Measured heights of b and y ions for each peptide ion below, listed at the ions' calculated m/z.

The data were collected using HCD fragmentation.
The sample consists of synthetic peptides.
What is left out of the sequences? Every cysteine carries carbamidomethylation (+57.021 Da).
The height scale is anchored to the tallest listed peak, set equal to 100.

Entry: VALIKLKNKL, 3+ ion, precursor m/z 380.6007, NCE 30
x=132.102 height=4 ion=y1
x=171.113 height=30 ion=b2
x=260.197 height=13 ion=y2
x=284.197 height=3 ion=b3
x=372.261 height=40 ion=y6^2+
x=374.240 height=15 ion=y3
x=428.803 height=56 ion=y7^2+
x=485.345 height=50 ion=y8^2+
x=502.335 height=28 ion=y4
x=520.863 height=100 ion=y9^2+
x=615.419 height=40 ion=y5
x=743.514 height=66 ion=y6
x=856.598 height=23 ion=y7

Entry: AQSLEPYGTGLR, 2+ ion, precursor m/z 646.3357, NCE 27
x=175.119 height=2 ion=y1
x=200.103 height=36 ion=b2
x=287.135 height=16 ion=b3
x=345.224 height=3 ion=y3
x=382.208 height=17 ion=y7^2+
x=400.219 height=4 ion=b4
x=446.272 height=1 ion=y4
x=503.294 height=5 ion=y5
x=529.262 height=9 ion=b5
x=610.817 height=1 ion=y11^2+
x=666.357 height=3 ion=y6
x=763.410 height=100 ion=y7
x=892.452 height=29 ion=y8
x=1005.536 height=12 ion=y9
x=1092.568 height=47 ion=y10

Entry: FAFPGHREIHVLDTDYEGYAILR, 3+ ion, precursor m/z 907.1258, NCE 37
x=175.119 height=42 ion=y1
x=219.113 height=100 ion=b2
x=288.203 height=15 ion=y2
x=366.181 height=9 ion=b3
x=472.324 height=16 ion=y4
x=528.275 height=12 ion=b9^2+
x=596.804 height=48 ion=b10^2+
x=635.388 height=11 ion=y5
x=646.338 height=20 ion=b11^2+
x=692.409 height=75 ion=y6
x=760.394 height=11 ion=b13^2+
x=821.452 height=37 ion=y7
x=868.431 height=15 ion=b15^2+
x=889.460 height=12 ion=y15^2+
x=942.458 height=22 ion=b8
x=984.515 height=92 ion=y8
x=1055.542 height=46 ion=b9
x=1099.542 height=44 ion=y9
x=1100.561 height=14 ion=y18^2+
x=1129.072 height=18 ion=y19^2+
x=1177.598 height=64 ion=y20^2+
x=1192.601 height=21 ion=b10
x=1200.589 height=57 ion=y10
x=1251.132 height=11 ion=y21^2+
x=1315.616 height=69 ion=y11
x=1428.701 height=73 ion=y12
x=1527.769 height=32 ion=y13

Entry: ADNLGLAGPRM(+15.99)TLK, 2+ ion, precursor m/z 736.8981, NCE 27
x=147.113 height=24 ion=y1
x=187.071 height=4 ion=b2
x=260.197 height=6 ion=y2
x=301.114 height=55 ion=b3
x=361.245 height=3 ion=y3
x=414.198 height=12 ion=b4
x=471.220 height=15 ion=b5
x=501.792 height=3 ion=y9^2+
x=508.280 height=19 ion=y4
x=530.303 height=20 ion=y10^2+
x=584.304 height=16 ion=b6
x=586.845 height=17 ion=y11^2+
x=607.303 height=4 ion=b12^2+
x=643.866 height=100 ion=y12^2+
x=655.341 height=17 ion=b7
x=701.380 height=11 ion=y13^2+
x=761.434 height=12 ion=y6
x=818.455 height=54 ion=y7
x=889.492 height=100 ion=y8
x=965.516 height=5 ion=b10
x=1002.576 height=18 ion=y9
x=1059.598 height=71 ion=y10
x=1172.682 height=3 ion=y11
x=1213.599 height=6 ion=b12
x=1286.725 height=6 ion=y12
x=1326.683 height=26 ion=b13

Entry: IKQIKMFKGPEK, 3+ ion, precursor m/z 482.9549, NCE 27
x=147.113 height=28 ion=y1
x=242.186 height=16 ion=b2
x=276.155 height=8 ion=y2
x=370.245 height=11 ion=b3
x=371.736 height=3 ion=b6^2+
x=373.208 height=4 ion=y3
x=418.720 height=5 ion=y7^2+
x=430.230 height=24 ion=y4
x=482.768 height=27 ion=y8^2+
x=509.318 height=5 ion=b8^2+
x=539.310 height=20 ion=y9^2+
x=558.325 height=14 ion=y5
x=603.339 height=81 ion=y10^2+
x=611.424 height=4 ion=b5
x=650.876 height=21 ion=b11^2+
x=667.387 height=100 ion=y11^2+
x=705.393 height=21 ion=y6
x=836.433 height=22 ion=y7
x=964.528 height=8 ion=y8
x=1077.613 height=5 ion=y9

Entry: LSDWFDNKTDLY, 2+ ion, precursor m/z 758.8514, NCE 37
x=182.081 height=100 ion=y1
x=201.123 height=86 ion=b2
x=295.165 height=33 ion=y2
x=316.150 height=99 ion=b3
x=502.230 height=22 ion=b4
x=639.335 height=29 ion=y5
x=649.298 height=10 ion=b5
x=753.378 height=23 ion=y6
x=764.325 height=8 ion=b6
x=868.405 height=20 ion=y7
x=878.368 height=5 ion=b7
x=1015.473 height=20 ion=y8
x=1107.510 height=5 ion=b9
x=1222.537 height=22 ion=b10

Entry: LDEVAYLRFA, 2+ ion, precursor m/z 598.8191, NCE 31
x=229.118 height=66 ion=b2
x=237.123 height=6 ion=y2
x=335.190 height=1 ion=y5^2+
x=358.161 height=60 ion=b3
x=370.708 height=1 ion=y6^2+
x=393.224 height=18 ion=y3
x=457.229 height=9 ion=b4
x=506.309 height=27 ion=y4
x=528.266 height=3 ion=b5
x=669.372 height=48 ion=y5
x=740.409 height=100 ion=y6
x=839.477 height=28 ion=y7
x=960.515 height=4 ion=b8
x=968.520 height=22 ion=y8
x=1083.547 height=16 ion=y9

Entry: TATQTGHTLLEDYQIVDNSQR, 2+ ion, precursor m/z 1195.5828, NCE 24
x=175.119 height=16 ion=y1
x=274.140 height=5 ion=b3
x=303.178 height=8 ion=y2
x=390.210 height=11 ion=y3
x=402.198 height=4 ion=b4
x=503.246 height=9 ion=b5
x=504.252 height=100 ion=y4
x=560.267 height=5 ion=b6
x=619.279 height=43 ion=y5
x=697.326 height=33 ion=b7
x=718.348 height=32 ion=y6
x=780.370 height=6 ion=b14^2+
x=798.374 height=33 ion=b8
x=831.432 height=19 ion=y7
x=911.458 height=32 ion=b9
x=944.463 height=11 ion=y16^2+
x=959.490 height=11 ion=y8
x=994.987 height=5 ion=y17^2+
x=1024.542 height=29 ion=b10
x=1108.527 height=5 ion=b20^2+
x=1122.554 height=55 ion=y9
x=1153.585 height=28 ion=b11
x=1237.581 height=23 ion=y10
x=1268.612 height=44 ion=b12
x=1366.623 height=23 ion=y11
x=1431.675 height=6 ion=b13
x=1479.707 height=18 ion=y12
x=1559.734 height=7 ion=b14
x=1592.792 height=16 ion=y13
x=1672.818 height=7 ion=b15
x=1693.839 height=7 ion=y14
x=1771.886 height=8 ion=b16
x=1887.920 height=37 ion=y16

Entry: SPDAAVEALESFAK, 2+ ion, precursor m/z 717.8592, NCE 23
x=147.113 height=13 ion=y1
x=185.092 height=17 ion=b2
x=218.150 height=11 ion=y2
x=300.119 height=41 ion=b3
x=365.218 height=12 ion=y3
x=371.156 height=68 ion=b4
x=442.193 height=100 ion=b5
x=452.250 height=27 ion=y4
x=541.262 height=70 ion=b6
x=581.293 height=28 ion=y5
x=625.817 height=4 ion=y12^2+
x=670.304 height=31 ion=b7
x=674.343 height=36 ion=y13^2+
x=694.377 height=29 ion=y6
x=741.341 height=17 ion=b8
x=765.414 height=47 ion=y7
x=854.425 height=11 ion=b9
x=894.457 height=96 ion=y8
x=983.468 height=10 ion=b10
x=993.525 height=80 ion=y9
x=1064.562 height=52 ion=y10
x=1070.500 height=4 ion=b11
x=1135.599 height=15 ion=y11
x=1217.568 height=1 ion=b12
x=1250.626 height=17 ion=y12
x=1288.606 height=4 ion=b13

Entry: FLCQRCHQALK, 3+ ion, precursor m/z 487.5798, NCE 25
x=147.113 height=5 ion=y1
x=260.197 height=1 ion=y2
x=261.160 height=7 ion=b2
x=331.234 height=1 ion=y3
x=421.190 height=1 ion=b3
x=456.745 height=2 ion=y7^2+
x=459.293 height=1 ion=y4
x=501.723 height=2 ion=b7^2+
x=520.775 height=8 ion=y8^2+
x=565.753 height=5 ion=b8^2+
x=600.790 height=100 ion=y9^2+
x=657.332 height=34 ion=y10^2+

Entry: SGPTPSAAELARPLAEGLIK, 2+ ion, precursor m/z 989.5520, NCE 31
x=145.061 height=1 ion=b2
x=147.113 height=20 ion=y1
x=242.114 height=19 ion=b3
x=260.197 height=30 ion=y2
x=343.161 height=27 ion=b4
x=373.281 height=5 ion=y3
x=430.302 height=22 ion=y4
x=440.214 height=3 ion=b5
x=527.246 height=3 ion=b6
x=559.345 height=8 ion=y5
x=598.283 height=6 ion=b7
x=630.382 height=6 ion=y6
x=669.320 height=5 ion=b8
x=726.433 height=2 ion=y14^2+
x=769.949 height=2 ion=y15^2+
x=798.363 height=4 ion=b9
x=803.415 height=12 ion=b17^2+
x=818.475 height=100 ion=y16^2+
x=840.519 height=17 ion=y8
x=859.957 height=13 ion=b18^2+
x=868.999 height=2 ion=y17^2+
x=911.447 height=2 ion=b10
x=916.499 height=6 ion=b19^2+
x=917.525 height=23 ion=y18^2+
x=946.036 height=10 ion=y19^2+
x=996.620 height=9 ion=y9
x=1067.657 height=13 ion=y10
x=1138.585 height=15 ion=b12
x=1180.741 height=14 ion=y11
x=1309.784 height=15 ion=y12
x=1348.722 height=7 ion=b14
x=1380.821 height=24 ion=y13
x=1419.759 height=4 ion=b15
x=1451.858 height=11 ion=y14
x=1538.890 height=10 ion=y15
x=1548.802 height=9 ion=b16
x=1605.823 height=4 ion=b17
x=1635.943 height=70 ion=y16
x=1718.907 height=11 ion=b18
x=1736.990 height=6 ion=y17
x=1831.991 height=3 ion=b19

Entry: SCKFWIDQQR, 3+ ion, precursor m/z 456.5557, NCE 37
x=175.119 height=27 ion=y1
x=248.070 height=18 ion=b2
x=303.178 height=15 ion=y2
x=355.160 height=4 ion=b5^2+
x=376.165 height=8 ion=b3
x=431.236 height=68 ion=y3
x=523.233 height=24 ion=b4
x=546.263 height=100 ion=y4
x=659.347 height=29 ion=y5
x=709.313 height=9 ion=b5
x=845.426 height=13 ion=y6
x=992.495 height=11 ion=y7

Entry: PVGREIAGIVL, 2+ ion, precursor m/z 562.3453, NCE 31
x=132.102 height=9 ion=y1
x=197.128 height=2 ion=b2
x=231.170 height=25 ion=y2
x=362.211 height=4 ion=b7^2+
x=390.722 height=18 ion=b8^2+
x=410.251 height=2 ion=b4
x=447.264 height=14 ion=b9^2+
x=496.798 height=3 ion=b10^2+
x=539.294 height=2 ion=b5
x=652.378 height=3 ion=b6
x=723.415 height=5 ion=b7
x=780.436 height=78 ion=b8
x=893.520 height=100 ion=b9
x=927.562 height=8 ion=y9
x=992.589 height=13 ion=b10
x=1026.631 height=3 ion=y10

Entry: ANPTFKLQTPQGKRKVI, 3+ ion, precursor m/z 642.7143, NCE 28
x=186.087 height=31 ion=b2
x=463.301 height=16 ion=y8^2+
x=513.825 height=4 ion=y9^2+
x=577.854 height=6 ion=y10^2+
x=634.396 height=16 ion=y11^2+
x=698.443 height=14 ion=y12^2+
x=700.483 height=4 ion=y6
x=771.978 height=22 ion=y13^2+
x=822.501 height=16 ion=y14^2+
x=871.028 height=100 ion=y15^2+
x=925.594 height=12 ion=y8
x=1026.642 height=2 ion=y9